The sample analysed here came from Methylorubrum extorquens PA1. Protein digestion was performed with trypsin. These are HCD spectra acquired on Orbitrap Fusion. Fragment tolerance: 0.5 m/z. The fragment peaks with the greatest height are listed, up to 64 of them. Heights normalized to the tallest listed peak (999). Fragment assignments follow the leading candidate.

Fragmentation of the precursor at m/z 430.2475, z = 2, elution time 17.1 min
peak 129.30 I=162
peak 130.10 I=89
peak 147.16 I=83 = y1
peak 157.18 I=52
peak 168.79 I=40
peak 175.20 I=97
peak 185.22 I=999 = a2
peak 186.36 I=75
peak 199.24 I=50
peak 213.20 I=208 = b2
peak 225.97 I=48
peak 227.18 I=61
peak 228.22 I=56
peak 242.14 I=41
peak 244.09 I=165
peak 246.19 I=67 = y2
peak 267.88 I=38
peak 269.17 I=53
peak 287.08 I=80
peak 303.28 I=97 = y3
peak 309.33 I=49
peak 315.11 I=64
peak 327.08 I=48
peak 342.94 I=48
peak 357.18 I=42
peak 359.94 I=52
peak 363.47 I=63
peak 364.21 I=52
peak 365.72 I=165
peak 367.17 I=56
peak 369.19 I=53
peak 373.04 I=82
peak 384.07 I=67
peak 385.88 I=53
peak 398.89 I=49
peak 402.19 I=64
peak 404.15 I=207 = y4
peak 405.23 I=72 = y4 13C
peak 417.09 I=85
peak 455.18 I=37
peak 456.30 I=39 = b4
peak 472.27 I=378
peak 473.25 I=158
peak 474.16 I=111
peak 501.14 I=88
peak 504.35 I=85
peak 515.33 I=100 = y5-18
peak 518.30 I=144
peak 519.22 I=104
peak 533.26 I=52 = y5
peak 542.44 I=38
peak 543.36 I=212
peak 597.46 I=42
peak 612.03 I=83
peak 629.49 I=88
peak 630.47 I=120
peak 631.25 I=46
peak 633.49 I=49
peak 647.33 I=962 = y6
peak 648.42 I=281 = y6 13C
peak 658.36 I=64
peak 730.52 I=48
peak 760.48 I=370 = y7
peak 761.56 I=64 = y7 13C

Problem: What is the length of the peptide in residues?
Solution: The peptide is 8 residues long.

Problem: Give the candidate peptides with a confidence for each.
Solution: VLNETGVK
Confidence: very strong

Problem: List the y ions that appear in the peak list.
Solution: y1, y2, y3, y4, y5, y6 and y7.